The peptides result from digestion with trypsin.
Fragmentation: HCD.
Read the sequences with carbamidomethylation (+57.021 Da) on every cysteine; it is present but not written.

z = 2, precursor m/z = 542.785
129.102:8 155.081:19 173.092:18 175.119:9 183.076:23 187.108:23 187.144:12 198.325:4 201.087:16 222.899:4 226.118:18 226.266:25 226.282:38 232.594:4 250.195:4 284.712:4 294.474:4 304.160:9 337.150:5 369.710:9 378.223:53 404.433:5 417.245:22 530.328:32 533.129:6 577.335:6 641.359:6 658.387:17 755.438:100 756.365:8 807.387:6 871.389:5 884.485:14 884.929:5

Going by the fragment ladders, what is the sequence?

The precursor has m/z 542.785 and charge 2+, which gives a neutral mass of 1083.555 Da.

For the y series, read from the C-terminus and start from water plus a proton (19.018):
y1 175.119: +156.101 = R
y2 304.160: +129.041 = E
y3 417.245: +113.085 = L/I
y4 530.328: +113.083 = L/I
y5 658.387: +128.059 = Q
y6 755.438: +97.051 = P
y7 884.485: +129.047 = E
Last y ion to MH+: 200.08 = a gap that fits A + E (order open)

Partial sequence: <gap 200.08>EPQLLER. Read L as L or I.

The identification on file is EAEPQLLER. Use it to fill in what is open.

EA weighs 200.080, for the gap of 200.08.
The whole peptide comes to 1083.556 Da, against 1083.555 measured.

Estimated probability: 99%
Fragment annotation: 755.438: y6; 378.223: y6^2; 530.328: y4; 183.076: b2-H2O; 417.245: y3; 226.118: internal PQ; 173.092: a2; 658.387: y5; 201.087: b2; 884.485: y7; 175.119: y1; 369.710: y6-NH3^2; 304.160: y2; 641.359: y5-NH3